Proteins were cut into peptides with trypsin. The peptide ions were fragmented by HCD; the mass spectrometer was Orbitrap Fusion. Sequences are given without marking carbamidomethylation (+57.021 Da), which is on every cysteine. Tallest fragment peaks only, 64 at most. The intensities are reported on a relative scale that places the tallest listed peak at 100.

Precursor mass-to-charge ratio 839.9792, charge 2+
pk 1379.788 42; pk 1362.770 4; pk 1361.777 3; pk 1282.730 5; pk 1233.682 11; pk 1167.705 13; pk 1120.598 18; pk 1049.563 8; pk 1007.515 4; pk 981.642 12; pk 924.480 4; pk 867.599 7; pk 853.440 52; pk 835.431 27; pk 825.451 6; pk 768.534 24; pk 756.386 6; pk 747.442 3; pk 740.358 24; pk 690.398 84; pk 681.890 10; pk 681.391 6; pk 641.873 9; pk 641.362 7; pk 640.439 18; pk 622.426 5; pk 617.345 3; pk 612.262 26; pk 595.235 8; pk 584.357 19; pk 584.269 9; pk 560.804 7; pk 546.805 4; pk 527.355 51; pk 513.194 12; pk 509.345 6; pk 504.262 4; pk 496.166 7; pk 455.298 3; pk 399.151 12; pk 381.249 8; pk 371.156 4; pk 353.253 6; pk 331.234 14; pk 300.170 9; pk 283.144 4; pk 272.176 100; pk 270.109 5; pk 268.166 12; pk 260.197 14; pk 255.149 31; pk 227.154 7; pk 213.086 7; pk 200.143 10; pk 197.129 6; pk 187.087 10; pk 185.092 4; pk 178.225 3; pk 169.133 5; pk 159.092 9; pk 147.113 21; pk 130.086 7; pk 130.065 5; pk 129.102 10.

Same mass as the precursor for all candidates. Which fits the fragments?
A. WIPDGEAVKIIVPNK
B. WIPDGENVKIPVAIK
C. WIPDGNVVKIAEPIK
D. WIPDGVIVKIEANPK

Answer: B
Matched fragment ions of the b and y series: 9 for A, 15 for B, 9 for C and 8 for D.

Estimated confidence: secure, 99%
Annotated peaks:
147.11,y1
260.20,y2
331.23,y3
527.36,y5
640.44,y6
768.53,y7
867.60,y8
981.64,y9
1167.71,y11
584.36,y11++
1282.73,y12
641.87,y12++
1379.79,y13
690.40,y13++
300.17,b2
129.10,y1-H2O
130.09,y1-NH3
1361.78,y13-H2O
1362.77,y13-NH3
681.39,y13-H2O++
681.89,y13-NH3++
272.18,a2
169.13,internal PV-CO
185.09,internal PD-CO
197.13,internal PV
213.09,internal PD
268.17,internal PVA
270.11,internal PDG
381.25,internal IPVA
399.15,internal PDGE
455.30,internal NVKI
513.19,internal PDGEN
612.26,internal PDGENV
159.09,imm. W